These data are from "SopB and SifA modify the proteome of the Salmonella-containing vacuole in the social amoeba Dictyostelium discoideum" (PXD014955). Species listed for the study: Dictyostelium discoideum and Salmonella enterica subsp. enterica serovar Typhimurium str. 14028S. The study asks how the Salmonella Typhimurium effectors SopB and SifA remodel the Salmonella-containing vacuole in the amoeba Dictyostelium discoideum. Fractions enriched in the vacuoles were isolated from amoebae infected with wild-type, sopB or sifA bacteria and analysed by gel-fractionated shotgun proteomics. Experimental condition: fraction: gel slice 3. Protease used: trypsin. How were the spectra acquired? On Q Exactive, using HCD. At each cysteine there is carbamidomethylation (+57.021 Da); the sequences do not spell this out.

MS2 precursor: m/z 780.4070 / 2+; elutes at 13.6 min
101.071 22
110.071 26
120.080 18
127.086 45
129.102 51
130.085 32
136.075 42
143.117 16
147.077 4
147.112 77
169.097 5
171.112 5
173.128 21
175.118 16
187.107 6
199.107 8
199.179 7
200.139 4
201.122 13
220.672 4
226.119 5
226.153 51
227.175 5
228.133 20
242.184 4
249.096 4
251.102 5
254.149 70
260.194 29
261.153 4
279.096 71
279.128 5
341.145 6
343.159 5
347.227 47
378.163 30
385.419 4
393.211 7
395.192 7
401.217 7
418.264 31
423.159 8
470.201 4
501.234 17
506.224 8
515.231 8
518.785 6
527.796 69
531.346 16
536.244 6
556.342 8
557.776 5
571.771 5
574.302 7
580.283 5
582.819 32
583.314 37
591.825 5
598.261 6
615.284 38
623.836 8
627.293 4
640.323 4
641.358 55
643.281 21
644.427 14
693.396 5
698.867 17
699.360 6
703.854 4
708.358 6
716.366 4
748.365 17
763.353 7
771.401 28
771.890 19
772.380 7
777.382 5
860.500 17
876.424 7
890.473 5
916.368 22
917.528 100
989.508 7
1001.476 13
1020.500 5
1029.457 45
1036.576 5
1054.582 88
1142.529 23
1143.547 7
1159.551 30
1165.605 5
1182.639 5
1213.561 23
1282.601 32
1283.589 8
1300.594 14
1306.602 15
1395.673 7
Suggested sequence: YDVQHGSEILASIK - 0.99
Precursor error: +0.2 ppm
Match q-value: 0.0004
Protein: Glutamate dehydrogenase 2 (glud2, Q54VI3)
Order taken from the database: S7-E8
Ions assigned: 917.528 y9, 1054.582 y10, 147.112 y1, 279.096 b2, 527.796 y10(2+), 641.358 y12(2+), 129.102 y1-18, 347.227 y3, 1029.457 b9, 136.075 immonium Y, 615.284 a5, 583.314 y11-17(2+), 130.085 y1-17, 1282.601 b12-18, 582.819 y11-18(2+), 418.264 y4, 378.163 b3, 260.194 y2, 771.401 precursor-18(2+), 110.071 immonium H, 1142.529 b10, 1213.561 b11, 916.368 b8, 101.071 immonium Q, 173.128 int. SI-28, 643.281 b5, 228.133 int. VQ, 771.890 precursor-17(2+), 698.867 y13(2+), 860.500 y8, 531.346 y5, 1300.594 b12, 644.427 y6, 201.122 int. SI, 1283.589 b12-17, 515.231 b9(2+), 506.224 b4, 1395.673 b13-18, 199.179 int. IL-28, 518.785 y10-18(2+), 251.102 a2, 343.159 int. DVQ, 1182.639 y11, 1165.605 y11-17, 591.825 y11(2+), 1036.576 y10-18, 571.771 b10(2+), 227.175 int. IL, 242.184 y2-18, 200.139 int. VQ-28